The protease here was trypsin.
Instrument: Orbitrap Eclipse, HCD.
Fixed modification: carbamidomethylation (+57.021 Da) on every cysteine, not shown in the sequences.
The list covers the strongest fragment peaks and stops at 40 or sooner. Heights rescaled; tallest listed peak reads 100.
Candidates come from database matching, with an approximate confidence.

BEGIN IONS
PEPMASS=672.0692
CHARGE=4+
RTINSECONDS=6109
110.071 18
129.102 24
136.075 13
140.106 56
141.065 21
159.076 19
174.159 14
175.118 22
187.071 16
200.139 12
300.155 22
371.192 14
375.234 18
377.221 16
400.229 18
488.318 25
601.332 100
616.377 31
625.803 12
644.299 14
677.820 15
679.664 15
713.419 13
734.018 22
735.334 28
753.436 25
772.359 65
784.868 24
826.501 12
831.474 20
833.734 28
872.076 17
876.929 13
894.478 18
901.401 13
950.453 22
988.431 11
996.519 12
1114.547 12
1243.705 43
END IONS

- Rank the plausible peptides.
  ADK(+56.03)DYHFK(+56.03)VDNDENEHQLSLR - 90%

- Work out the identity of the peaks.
  175.12: y1, 375.23: y3, 488.32: y4, 616.38: y5, 753.44: y6, 377.22: y6++, 996.52: y8, 677.82: y11++, 735.33: y12++, 784.87: y13++, 876.93: y14++, 950.45: y15++, 679.66: y16+++, 734.02: y17+++, 772.36: y18+++, 833.73: y19+++, 872.08: y20+++, 187.07: b2, 371.19: b3, 159.08: a2, 300.16: DK(+56.03) internal, 110.07: immonium H, 136.08: immonium Y

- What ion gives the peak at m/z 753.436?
  m/z 753.436 corresponds to y6, i.e. the last 6 residues (HQLSLR), charge 1+.

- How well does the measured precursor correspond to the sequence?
  +0.4 ppm, based on a calculated m/z of 672.0689.